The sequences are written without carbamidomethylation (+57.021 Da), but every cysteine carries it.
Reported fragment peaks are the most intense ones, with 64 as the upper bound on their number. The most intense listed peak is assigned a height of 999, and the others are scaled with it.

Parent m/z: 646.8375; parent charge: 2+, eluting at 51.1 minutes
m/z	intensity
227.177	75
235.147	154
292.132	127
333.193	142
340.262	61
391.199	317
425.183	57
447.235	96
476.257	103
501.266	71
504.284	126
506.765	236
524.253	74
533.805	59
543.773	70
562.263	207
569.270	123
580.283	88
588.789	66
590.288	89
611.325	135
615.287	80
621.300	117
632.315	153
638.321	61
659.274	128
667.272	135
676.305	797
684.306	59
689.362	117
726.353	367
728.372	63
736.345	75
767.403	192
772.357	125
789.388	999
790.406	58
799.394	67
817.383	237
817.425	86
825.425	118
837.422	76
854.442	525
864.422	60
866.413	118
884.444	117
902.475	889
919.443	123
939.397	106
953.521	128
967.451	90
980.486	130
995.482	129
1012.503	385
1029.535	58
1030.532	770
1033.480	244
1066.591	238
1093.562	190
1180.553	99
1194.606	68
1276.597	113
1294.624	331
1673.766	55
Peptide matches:
1. VYQLINDNWK	99%
Chemical formula: C60H89N15O17; Monoisotopic mass: 1291.6561 Da; Precursor error: +3.4 ppm; Explained intensity: 46%; Cleavages seen: 7 of 9; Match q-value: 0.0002; Observed mass: 1291.660 Da
Peak annotations: int. LI = 227.177, a2 = 235.147, int. YQ = 292.132, y2 = 333.193, b3 = 391.199, y3 = 447.235, b4 = 504.284, y8-H2O++ = 506.765, y4 = 562.263, y9-NH3++ = 588.789, p-NH3++ = 638.321, y5-NH3 = 659.274, y5 = 676.305, y6-NH3 = 772.357, y6 = 789.388, y7 = 902.475, y8 = 1030.532

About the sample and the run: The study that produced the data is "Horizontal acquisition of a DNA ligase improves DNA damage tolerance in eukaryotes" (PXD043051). Organism: Adineta vaga. Sample conditions: material: whole animal soluble protein extract. Digestion of the proteins employed trypsin. The data come from timsTOF Pro.